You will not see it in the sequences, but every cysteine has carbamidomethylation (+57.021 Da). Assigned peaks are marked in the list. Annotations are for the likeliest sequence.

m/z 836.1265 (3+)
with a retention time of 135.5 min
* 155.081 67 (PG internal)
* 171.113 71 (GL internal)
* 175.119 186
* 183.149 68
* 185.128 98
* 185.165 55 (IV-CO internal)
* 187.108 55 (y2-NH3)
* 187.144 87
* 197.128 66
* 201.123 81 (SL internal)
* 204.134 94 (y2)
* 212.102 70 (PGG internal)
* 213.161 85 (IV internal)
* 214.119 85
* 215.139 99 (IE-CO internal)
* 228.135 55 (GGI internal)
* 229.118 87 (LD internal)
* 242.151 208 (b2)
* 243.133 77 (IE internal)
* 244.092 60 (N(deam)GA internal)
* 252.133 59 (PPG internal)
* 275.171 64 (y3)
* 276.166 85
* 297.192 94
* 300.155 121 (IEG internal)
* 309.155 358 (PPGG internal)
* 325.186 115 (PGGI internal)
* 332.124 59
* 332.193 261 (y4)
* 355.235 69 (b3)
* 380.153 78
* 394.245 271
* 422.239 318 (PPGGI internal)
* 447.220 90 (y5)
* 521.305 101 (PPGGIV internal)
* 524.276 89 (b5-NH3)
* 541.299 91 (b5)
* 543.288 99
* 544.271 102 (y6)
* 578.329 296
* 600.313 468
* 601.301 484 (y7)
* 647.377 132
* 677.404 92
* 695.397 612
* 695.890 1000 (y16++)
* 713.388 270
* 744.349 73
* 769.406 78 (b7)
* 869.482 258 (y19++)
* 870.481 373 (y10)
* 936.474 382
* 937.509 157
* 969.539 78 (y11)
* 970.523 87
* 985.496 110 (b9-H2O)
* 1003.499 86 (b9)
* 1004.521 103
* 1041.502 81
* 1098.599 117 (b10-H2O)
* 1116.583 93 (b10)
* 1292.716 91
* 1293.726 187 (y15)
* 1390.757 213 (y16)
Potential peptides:
  QLIEGLDFSLPPGGIVGVIGPN(deam)GAGK [65%]

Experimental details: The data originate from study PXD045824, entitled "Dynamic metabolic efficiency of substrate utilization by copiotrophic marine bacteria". Species listed for the study: Alteromonas macleodii and Ruegeria pomeroyi DSS-3. The sample: strain: DSS-3; material: cells; medium: acetate. Proteolysis was carried out with trypsin. The data come from Orbitrap Fusion.